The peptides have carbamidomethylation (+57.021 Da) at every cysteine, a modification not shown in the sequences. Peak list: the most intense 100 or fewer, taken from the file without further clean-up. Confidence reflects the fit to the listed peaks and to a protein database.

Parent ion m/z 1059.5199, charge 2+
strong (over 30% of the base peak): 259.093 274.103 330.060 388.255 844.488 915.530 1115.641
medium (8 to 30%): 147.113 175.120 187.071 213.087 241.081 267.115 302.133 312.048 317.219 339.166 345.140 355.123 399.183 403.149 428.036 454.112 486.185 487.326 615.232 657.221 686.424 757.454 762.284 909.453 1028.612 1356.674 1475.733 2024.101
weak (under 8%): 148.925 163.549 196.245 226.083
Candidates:
1. VSDAASNDNESLASAAQVAGLK [very high, 99%]
Mods: none | Chemical formula: C86H144N26O36 | Precursor error: +0.8 ppm | Bonds covered: 11 of 21
Marked peaks:
- y10, 915.530
- y4, 388.255
- y9, 844.488
- y12, 1115.641
- int. SDA, 274.103
- b3, 302.133
- y3, 317.219
- y8, 757.454
- int. DA, 187.071
- y7, 686.424
- y11, 1028.612
- y5, 487.326
- int. SDAA, 345.140
- y1, 147.113

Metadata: Peptides were produced with trypsin as the protease.